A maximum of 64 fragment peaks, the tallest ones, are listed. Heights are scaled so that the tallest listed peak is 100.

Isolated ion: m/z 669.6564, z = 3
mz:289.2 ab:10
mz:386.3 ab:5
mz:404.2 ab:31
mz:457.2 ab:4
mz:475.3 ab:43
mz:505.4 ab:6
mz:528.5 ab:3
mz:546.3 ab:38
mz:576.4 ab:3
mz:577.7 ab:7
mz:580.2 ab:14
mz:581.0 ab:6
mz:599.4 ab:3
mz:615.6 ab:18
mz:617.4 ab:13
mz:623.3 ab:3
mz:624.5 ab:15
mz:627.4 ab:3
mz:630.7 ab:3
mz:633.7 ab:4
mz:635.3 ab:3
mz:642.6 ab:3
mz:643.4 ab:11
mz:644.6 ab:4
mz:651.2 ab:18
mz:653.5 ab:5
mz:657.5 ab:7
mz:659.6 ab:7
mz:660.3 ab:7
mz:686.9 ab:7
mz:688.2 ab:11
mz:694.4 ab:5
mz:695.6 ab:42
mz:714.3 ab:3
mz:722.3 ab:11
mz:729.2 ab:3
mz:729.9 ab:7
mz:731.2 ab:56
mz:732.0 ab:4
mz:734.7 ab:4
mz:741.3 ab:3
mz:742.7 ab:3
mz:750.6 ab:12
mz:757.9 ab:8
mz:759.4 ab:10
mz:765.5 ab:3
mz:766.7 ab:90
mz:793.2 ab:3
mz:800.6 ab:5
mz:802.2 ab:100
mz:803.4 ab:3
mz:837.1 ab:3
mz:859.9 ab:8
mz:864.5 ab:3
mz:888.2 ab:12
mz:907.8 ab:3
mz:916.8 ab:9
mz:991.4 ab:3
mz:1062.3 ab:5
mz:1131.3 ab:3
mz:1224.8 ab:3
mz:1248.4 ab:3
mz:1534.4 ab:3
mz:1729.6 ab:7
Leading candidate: GGYGGLVGGGESGGAAAAAAADGGR as its M+1 isotope (low, 45%) / YGGLGRGGDSSAVAAAAAADGGR (low, 40%)
More than one peptide fits the precursor and some of the fragments.
Observed mass: 2005.947 Da (M+1 peak)
Fragment matches (first sequence): 289.2 is y3, 404.2 is y4, 457.2 is y5-H2O, 475.3 is y5, 505.4 is b6, 546.3 is y6, 580.2 is b15-H2O++ or b15-NH3++, 599.4 is y7-H2O, 615.6 is b16-H2O++, 617.4 is y7, 624.5 is b16++, 643.4 is b8-H2O, 651.2 is b17-H2O++ or b17-NH3++, 688.2 is y8, 695.6 is b18++, 731.2 is b19++, 759.4 is y9, 766.7 is b20++, 802.2 is b21++, 888.2 is b23++, 916.8 is b24++, 991.4 is b12

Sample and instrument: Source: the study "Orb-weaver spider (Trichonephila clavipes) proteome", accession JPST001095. In terms of species, the sample is from Trichonephila clavipes. Recorded for this sample: material: dragline silk. Proteins were subjected to digestion with trypsin. Recorded on LTQ Orbitrap. Fragments were measured at unit resolution, so match them within 0.5 m/z.